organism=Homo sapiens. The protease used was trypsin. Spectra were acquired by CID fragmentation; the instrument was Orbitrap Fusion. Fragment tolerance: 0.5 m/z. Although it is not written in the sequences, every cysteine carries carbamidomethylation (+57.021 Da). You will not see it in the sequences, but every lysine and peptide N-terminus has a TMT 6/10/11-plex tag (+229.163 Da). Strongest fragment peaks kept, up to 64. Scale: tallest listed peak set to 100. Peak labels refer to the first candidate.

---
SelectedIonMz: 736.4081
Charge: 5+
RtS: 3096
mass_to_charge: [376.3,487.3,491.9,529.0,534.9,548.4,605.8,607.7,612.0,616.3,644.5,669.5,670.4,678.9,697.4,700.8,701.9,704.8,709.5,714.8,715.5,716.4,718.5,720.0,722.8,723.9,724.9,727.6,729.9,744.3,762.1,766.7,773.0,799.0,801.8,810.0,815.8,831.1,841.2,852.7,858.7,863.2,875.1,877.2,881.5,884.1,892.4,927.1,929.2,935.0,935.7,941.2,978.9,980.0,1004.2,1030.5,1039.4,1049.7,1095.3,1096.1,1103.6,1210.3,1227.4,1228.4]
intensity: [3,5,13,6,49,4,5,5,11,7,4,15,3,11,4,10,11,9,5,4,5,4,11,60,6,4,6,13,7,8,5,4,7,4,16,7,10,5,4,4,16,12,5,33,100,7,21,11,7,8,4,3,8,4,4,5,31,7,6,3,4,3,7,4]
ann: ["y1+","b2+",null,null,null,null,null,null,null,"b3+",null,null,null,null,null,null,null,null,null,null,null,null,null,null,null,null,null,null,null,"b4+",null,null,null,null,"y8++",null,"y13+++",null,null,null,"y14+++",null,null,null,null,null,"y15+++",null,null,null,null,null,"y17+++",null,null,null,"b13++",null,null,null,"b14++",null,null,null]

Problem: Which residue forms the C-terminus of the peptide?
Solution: Lysine (K)

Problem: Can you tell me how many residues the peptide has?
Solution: Peptide length = 21 residues.

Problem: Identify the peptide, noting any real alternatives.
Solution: {"QEEQMETEQQNKDEGKKPEVK": 0.99}

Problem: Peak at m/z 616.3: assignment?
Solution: m/z 616.3, ion b3+, the first 3 residues (QEE), charge 1+.

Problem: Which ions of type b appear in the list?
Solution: b2, b3, b4, b13 and b14.